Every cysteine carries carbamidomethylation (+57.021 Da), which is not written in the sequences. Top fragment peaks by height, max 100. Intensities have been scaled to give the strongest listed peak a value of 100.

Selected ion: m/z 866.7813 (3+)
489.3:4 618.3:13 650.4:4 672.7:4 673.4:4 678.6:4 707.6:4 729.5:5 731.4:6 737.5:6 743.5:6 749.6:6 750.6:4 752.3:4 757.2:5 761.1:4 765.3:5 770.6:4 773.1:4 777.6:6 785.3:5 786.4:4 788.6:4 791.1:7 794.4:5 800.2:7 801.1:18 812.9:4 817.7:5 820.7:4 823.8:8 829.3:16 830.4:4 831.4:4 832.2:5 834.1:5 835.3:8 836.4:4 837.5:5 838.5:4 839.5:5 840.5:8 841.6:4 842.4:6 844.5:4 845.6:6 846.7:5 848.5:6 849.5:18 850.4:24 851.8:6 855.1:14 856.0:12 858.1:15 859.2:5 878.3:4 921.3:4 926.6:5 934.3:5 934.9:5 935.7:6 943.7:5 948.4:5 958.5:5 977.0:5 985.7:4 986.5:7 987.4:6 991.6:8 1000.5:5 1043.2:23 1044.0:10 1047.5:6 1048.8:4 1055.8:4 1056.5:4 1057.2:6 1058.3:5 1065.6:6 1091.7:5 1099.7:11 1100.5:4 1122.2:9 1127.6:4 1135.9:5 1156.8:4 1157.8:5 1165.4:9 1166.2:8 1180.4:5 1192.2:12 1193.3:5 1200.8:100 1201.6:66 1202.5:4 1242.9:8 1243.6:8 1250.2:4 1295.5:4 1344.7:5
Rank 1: VVSDIDEIELEKQLQQLEAENR
How sure: secure, 99%
Could also be: nothing close
Error: +1.4 ppm; Share of listed intensity explained: 23%; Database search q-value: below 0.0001; Stretches of unproven order: S3-D4, D6-E9, L10-Q16, A19-R22
Labelled peaks: 489.3: y4+ | 618.3: y5+ | 731.4: y6+ | 801.1: y20+++ | 1000.5: b9+ | 1043.2: y17++ | 1099.7: y18++ | 1200.8: y20++

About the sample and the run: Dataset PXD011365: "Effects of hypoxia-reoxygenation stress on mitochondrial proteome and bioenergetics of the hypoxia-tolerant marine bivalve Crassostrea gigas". The sample was taken from Magallana gigas. Sample conditions: material: gill mitochondria; extract: phosphoprotein-enriched mitochondrial proteins. The digesting enzyme was trypsin. Expect fragment mass errors of up to 0.5 m/z.